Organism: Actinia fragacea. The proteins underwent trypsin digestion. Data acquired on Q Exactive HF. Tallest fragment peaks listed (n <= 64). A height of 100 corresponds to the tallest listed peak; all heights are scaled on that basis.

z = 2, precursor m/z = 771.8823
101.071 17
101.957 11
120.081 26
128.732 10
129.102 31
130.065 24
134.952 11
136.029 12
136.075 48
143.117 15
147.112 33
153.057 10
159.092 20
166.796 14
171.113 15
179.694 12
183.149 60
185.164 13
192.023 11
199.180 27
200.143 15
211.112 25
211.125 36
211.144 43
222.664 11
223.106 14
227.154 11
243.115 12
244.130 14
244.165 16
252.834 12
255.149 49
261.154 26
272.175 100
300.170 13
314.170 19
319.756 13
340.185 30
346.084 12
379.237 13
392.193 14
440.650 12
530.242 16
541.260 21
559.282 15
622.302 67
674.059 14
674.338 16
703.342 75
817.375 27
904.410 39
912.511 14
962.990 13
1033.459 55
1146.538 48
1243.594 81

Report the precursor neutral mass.
1541.750 Da, found by subtracting 1.00728 from the m/z and multiplying the difference by 2.

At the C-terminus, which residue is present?
K, lysine.

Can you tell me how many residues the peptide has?
The peptide has 13 residues.

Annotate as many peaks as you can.
147.112 -> y1, 261.154 -> y2, 392.193 -> y3, 703.342 -> y6, 904.410 -> y8, 1033.459 -> y9, 1146.538 -> y10, 1243.594 -> y11, 622.302 -> y11^2, 300.170 -> b2, 129.102 -> y1-H2O, 244.130 -> y2-NH3, 272.175 -> a2, 183.149 -> internal LP-CO, 211.144 -> internal LP, 340.185 -> internal PLE, 541.260 -> internal PLESN, 159.092 -> imm(W)

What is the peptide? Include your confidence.
WLPLESNPDVMNK [very strong, 99%]

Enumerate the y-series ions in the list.
y1, y2, y3, y6, y8, y9, y10 and y11.

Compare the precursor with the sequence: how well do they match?
The deviation from the calculated m/z of 771.8847 is -3.1 ppm.

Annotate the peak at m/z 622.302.
The identity of the m/z 622.302 peak is y11^2: the last 11 residues (PLESNPDVMNK), charge 2+.

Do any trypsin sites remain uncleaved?
There are none.